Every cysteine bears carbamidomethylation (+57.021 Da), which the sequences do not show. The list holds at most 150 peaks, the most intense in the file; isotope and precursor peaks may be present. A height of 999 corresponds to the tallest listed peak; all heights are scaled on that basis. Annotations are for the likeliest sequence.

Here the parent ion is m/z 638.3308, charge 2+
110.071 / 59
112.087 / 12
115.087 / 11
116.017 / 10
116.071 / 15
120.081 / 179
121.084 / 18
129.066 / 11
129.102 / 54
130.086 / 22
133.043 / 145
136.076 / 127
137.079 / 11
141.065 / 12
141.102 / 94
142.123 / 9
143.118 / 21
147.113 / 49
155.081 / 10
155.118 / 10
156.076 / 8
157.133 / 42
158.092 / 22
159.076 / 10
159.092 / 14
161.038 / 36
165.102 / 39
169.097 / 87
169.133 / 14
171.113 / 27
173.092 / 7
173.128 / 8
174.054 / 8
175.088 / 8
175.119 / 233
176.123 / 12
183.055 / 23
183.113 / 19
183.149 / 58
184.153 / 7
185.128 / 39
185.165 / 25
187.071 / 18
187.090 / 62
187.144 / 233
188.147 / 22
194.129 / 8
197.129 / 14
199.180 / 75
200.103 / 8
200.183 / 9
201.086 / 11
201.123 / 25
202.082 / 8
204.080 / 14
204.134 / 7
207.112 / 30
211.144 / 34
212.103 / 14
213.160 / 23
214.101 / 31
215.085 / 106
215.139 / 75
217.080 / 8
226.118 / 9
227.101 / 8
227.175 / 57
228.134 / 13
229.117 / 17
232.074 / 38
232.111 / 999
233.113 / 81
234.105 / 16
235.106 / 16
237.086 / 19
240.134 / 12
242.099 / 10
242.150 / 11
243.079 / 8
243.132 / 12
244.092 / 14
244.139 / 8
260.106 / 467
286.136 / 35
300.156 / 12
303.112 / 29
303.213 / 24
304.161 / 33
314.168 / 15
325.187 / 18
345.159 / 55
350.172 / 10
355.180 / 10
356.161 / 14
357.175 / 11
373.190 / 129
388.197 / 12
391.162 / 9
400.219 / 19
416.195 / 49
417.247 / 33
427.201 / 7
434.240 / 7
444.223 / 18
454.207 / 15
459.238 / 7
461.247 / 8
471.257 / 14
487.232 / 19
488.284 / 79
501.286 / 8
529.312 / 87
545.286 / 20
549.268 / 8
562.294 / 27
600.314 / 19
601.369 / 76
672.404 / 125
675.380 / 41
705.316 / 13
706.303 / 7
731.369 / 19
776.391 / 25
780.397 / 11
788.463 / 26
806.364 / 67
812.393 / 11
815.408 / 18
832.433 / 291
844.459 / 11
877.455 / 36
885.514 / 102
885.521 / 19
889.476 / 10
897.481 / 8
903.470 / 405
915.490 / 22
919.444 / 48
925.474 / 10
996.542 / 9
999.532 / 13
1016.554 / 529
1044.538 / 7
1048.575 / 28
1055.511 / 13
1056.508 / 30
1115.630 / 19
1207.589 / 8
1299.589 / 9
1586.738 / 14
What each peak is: y1 +R = 175.12, y2 +E = 304.16, y3 +L = 417.25, y4 +A = 488.28, y5 +L = 601.37, y6 +A = 672.40, y7 +C = 832.43, y8 +A = 903.47, y9 +L = 1016.55, y10 +V = 1115.63, b2 +CV = 260.11, b3 +L = 373.19, b4 +A = 444.22, y1-NH3 = 158.09, y3-NH3 = 400.22, y4-NH3 = 471.26, y7-NH3 = 815.41, y9-NH3 = 999.53, b2-H2O = 242.10, b3-H2O = 355.18, a1 = 133.04, a2 = 232.11, LA-CO internal = 157.13, LA internal = 185.13, VL-CO internal = 185.17, AC-CO internal = 204.08, VL internal = 213.16, LE-CO internal = 215.14, AC internal = 232.07, LE internal = 243.13, ACA internal = 303.11, LAC internal = 345.16, LACA internal = 416.20, imm R-NH3 = 112.09, y1 13C = 176.12, a2 13C = 233.11
Possible sequences:
* CVLACALALER (almost certain, 99%)
PTMs: only the fixed ones
Formula: C53H94N16O16S2
Backbone bonds with an ion: 10 of 10
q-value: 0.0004
Residues the ladder does not order: none

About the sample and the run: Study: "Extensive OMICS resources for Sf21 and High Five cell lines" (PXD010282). Organisms in this study: Spodoptera frugiperda and Trichoplusia ni. The sample: strain: Sf21; material: cells; extract: tryptic peptides, high pH reversed-phase prefractionated; method: MaxQuant Andromeda peak list, HCD FTMS. Proteins were digested with trypsin. These are deconvoluted peaks, so an ion of higher charge, the precursor included, can appear at its 1+ m/z.